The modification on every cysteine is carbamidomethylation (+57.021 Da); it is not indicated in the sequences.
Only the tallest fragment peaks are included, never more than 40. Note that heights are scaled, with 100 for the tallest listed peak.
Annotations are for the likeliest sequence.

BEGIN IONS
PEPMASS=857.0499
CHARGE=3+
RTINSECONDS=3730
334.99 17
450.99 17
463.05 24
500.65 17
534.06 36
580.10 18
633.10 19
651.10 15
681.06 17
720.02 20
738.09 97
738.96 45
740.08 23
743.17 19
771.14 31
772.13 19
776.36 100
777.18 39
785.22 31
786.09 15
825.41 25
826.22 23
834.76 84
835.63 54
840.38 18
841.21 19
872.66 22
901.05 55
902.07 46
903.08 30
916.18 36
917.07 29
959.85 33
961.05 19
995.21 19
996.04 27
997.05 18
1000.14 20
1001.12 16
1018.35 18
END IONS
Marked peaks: y2 +CR 334.99 | y3 +Q 463.05 | y4 +A 534.06 | y5 +M[+15.9949] 681.06 | y6 +G 738.09 | y7 +Y 901.05 | y7++ 450.99 | y8 +V 1000.14 | y8++ 500.65 | y15++ 872.66 | y17++ +SS 959.85 | y18++ +A 995.21 | b5 580.10 | b6 +A 651.10 | b8 +SS 825.41 | b15++ 785.22 | b16++ +V 834.76 | b19++ +YGM[+15.9949] 1018.35 | b6-H2O 633.10 | b15-H2O++ 776.36 | y16++ or b17++ 916.18 | y6 isotope 738.96 | y8 isotope 1001.12
Call: FATFIASSN[+0.9840]GNDETIVYGM[+15.9949]AQCR
Match probability: 0.80
Also possible: FATFIASSNGN[+0.9840]DETIVYGM[+15.9949]AQCR, probability 0.15
Neutral mass: 2568.128 Da

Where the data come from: The peptides come from proteins digested with trypsin. Fragmentation was carried out by CID. Expect fragment mass errors of up to 0.5 m/z.